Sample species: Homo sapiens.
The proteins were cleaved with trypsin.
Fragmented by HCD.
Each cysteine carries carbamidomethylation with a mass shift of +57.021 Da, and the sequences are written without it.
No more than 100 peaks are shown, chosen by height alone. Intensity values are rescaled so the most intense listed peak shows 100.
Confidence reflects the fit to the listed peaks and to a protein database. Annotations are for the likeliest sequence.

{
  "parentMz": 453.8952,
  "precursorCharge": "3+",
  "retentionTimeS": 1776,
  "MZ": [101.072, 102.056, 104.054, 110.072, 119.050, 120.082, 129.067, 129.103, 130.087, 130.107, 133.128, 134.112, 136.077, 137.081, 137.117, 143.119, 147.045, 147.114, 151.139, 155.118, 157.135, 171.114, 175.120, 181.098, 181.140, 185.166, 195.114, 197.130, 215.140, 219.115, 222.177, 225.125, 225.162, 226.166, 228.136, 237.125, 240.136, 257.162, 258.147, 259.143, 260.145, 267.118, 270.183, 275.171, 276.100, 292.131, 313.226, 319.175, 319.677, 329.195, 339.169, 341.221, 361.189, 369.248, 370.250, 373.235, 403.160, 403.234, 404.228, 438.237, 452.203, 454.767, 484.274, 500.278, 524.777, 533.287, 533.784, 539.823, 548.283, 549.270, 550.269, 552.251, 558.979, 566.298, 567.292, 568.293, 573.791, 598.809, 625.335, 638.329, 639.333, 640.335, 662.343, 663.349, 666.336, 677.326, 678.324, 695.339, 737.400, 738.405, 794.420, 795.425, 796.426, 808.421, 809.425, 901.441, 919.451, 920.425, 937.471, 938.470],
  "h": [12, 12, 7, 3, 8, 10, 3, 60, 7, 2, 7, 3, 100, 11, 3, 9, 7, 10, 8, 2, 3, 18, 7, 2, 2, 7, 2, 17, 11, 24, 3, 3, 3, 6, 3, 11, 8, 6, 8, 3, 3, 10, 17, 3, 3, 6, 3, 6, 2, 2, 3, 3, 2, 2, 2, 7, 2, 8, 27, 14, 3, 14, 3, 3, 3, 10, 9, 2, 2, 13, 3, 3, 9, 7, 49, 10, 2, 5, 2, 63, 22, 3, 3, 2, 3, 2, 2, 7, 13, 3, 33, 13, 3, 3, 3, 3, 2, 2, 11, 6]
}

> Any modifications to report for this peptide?
No reportable modification.

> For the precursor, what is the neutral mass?
In daltons, 1358.664, from (m/z − 1.00728) × 3.

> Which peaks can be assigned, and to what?
136.077 [immonium Y], 129.103 [y1-H2O], 438.237 [y3], 549.270 [y4-NH3], 101.072 [immonium Q], 102.056 [immonium E], 937.471 [y7], 137.081 [immonium Y isotope], 533.287 [y8++], 147.114 [y1], 267.118 [a2], 533.784 [y8++ isotope], 258.147 [y2-NH3], 695.339 [y5], 566.298 [y4], 130.087 [y1-NH3], 104.054 [immonium M], 257.162 [y2-H2O], 938.470 [y7 isotope], 598.809 [y9++], 524.777 [y8-NH3++], 808.421 [y6], 339.169 [y5-H2O++], 550.269 [y4-NH3 isotope], 809.425 [y6 isotope], 275.171 [y2], 500.278 [int. KELE], 552.251 [b4], 548.283 [y4-H2O], 920.425 [y7-NH3], 678.324 [y5-NH3], 130.107 [y1-H2O isotope], 677.326 [y5-H2O], 919.451 [y7-H2O]

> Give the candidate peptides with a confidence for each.
#1 YMKELEQYQK 0.99

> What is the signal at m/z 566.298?
For m/z 566.298, the assignment is y4: the last 4 residues (QYQK), charge 1+.